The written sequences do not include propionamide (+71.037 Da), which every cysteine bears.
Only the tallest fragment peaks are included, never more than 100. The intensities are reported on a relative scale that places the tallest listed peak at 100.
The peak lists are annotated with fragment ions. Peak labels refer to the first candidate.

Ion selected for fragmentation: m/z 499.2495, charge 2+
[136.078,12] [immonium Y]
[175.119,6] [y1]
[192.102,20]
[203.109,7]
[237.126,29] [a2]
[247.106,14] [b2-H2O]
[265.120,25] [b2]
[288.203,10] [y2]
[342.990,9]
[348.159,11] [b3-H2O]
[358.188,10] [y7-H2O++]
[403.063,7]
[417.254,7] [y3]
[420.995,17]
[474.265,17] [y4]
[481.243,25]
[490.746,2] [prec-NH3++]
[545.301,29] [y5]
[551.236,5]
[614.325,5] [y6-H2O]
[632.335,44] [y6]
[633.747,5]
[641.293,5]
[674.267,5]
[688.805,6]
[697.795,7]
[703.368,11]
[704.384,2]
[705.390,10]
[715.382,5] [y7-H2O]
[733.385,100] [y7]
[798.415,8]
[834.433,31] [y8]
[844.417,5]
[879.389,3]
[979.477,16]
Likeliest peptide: YTTSAGEIR, probability 0.99
Theoretical neutral mass: 996.4876 Da
Mass error: -3.2 ppm
Share of listed intensity explained: 67%
Cleavages seen: 8 of 8
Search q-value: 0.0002

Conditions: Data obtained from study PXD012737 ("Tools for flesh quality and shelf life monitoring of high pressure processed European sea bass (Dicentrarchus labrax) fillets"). The biological material was derived from Dicentrarchus labrax. The sample: run type: pooled QC. For digestion, trypsin was used. The peptides were measured on TripleTOF 5600.